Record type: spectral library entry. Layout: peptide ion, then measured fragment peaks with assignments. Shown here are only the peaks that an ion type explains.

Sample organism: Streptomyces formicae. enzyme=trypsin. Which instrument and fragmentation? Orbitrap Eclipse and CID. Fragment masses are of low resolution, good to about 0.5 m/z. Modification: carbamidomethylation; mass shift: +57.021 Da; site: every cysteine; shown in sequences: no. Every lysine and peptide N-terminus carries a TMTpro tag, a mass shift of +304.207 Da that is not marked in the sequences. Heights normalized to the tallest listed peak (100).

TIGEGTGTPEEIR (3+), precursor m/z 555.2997
(863.5, 20) [b6]
(801.4, 27) [y7]
(762.5, 31) [b5]
(705.3, 46) [b4]
(644.3, 16) [y5 iso1]
(643.3, 90) [y5]
(546.3, 58) [y4]
(519.2, 29) [b2]
(511.2, 100) [b8^2+]
(502.2, 88) [b8-H2O^2+ or b2-NH3]
(432.2, 49) [b6^2+]
(288.2, 40) [y2]
Match confidence: very strong, 99%

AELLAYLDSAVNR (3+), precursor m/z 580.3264
(1008.5, 5) [y9]
(966.5, 7) [b6 iso1]
(965.6, 15) [b6]
(937.5, 14) [y8]
(803.5, 18) [b5 iso1]
(802.5, 55) [b5]
(775.4, 8) [y7 iso1]
(774.4, 27) [y7]
(756.4, 5) [y7-H2O]
(731.5, 17) [b4]
(726.0, 33) [b11^2+]
(676.3, 17) [b10^2+]
(667.4, 60) [b10-H2O^2+]
(662.3, 24) [y6 iso1]
(661.3, 81) [y6]
(643.3, 12) [y6-H2O]
(640.9, 22) [b9^2+]
(631.8, 10) [b9-H2O^2+]
(618.4, 15) [b3]
(597.4, 5) [b8^2+]
(552.3, 7) [y10-H2O^2+]
(547.4, 5) [y5 iso1]
(546.3, 27) [y5]
(539.9, 75) [b7^2+]
(505.3, 5) [b2]
(504.8, 9) [y9^2+]
(483.3, 100) [b6^2+]
(469.2, 21) [y8^2+]
(459.3, 20) [y4]
(401.8, 50) [b5^2+]
(389.2, 6) [y3 iso1]
(388.2, 49) [y3]
(289.1, 15) [y2]
(272.2, 4) [y2-NH3]
Match confidence: very strong, 99%

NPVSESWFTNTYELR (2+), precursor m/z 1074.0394
(1973.8, 2) [b14 iso1]
(1972.9, 6) [b14]
(1859.8, 8) [b13]
(1729.8, 22) [y14 iso1]
(1728.8, 100) [y14]
(1710.9, 4) [y14-H2O]
(1631.7, 2) [y13]
(1567.7, 4) [b11]
(1533.7, 5) [y12 iso1]
(1532.7, 37) [y12]
(1514.7, 2) [y12-H2O]
(1466.6, 6) [b10]
(1445.6, 12) [y11]
(1427.6, 3) [y11-H2O]
(1352.7, 8) [b9]
(1317.6, 6) [y10 iso1]
(1316.6, 27) [y10]
(1251.6, 11) [b8]
(1229.5, 11) [y9]
(1104.7, 6) [b7]
(1086.6, 5) [b7-H2O]
(1065.0, 3) [prec-H2O^2+]
(1044.4, 3) [y8 iso1]
(1043.5, 20) [y8]
(918.5, 7) [b6]
(900.5, 3) [b6-H2O]
(896.4, 11) [y7]
(831.5, 13) [b5]
(813.4, 3) [b5-H2O]
(803.5, 3) [a5]
(795.2, 3) [y6]
(702.4, 6) [b4]
(681.4, 3) [y5]
(615.4, 14) [b3]
(587.4, 4) [a3]
(516.3, 4) [b2]
(420.2, 3) [b1 iso1]
(419.2, 31) [b1]
(417.1, 2) [y3]
Match confidence: very strong, 99%

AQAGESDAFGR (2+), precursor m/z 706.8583
(1238.6, 13) [b10]
(1182.7, 5) [b9 iso1]
(1181.5, 9) [b9]
(1038.4, 4) [y10 iso1]
(1037.4, 29) [y10]
(1034.5, 15) [b8]
(1020.4, 11) [y10-NH3]
(1019.5, 2) [y10-H2O]
(964.4, 13) [b7 iso1]
(963.5, 100) [b7]
(909.4, 14) [y9]
(848.4, 6) [b6]
(838.3, 13) [y8]
(762.4, 2) [b5 iso1]
(761.4, 26) [b5]
(733.5, 2) [a5]
(698.0, 42) [prec-H2O^2+]
(653.4, 4) [y6 iso1]
(652.3, 21) [y6]
(632.3, 4) [b4]
(575.4, 15) [b3]
(547.4, 4) [a3]
(504.2, 18) [b2]
(451.3, 4) [y4 iso1]
(450.3, 88) [y4]
(379.2, 3) [y3]
(376.3, 16) [b1]
(348.2, 8) [a1]
Match confidence: very strong, 99%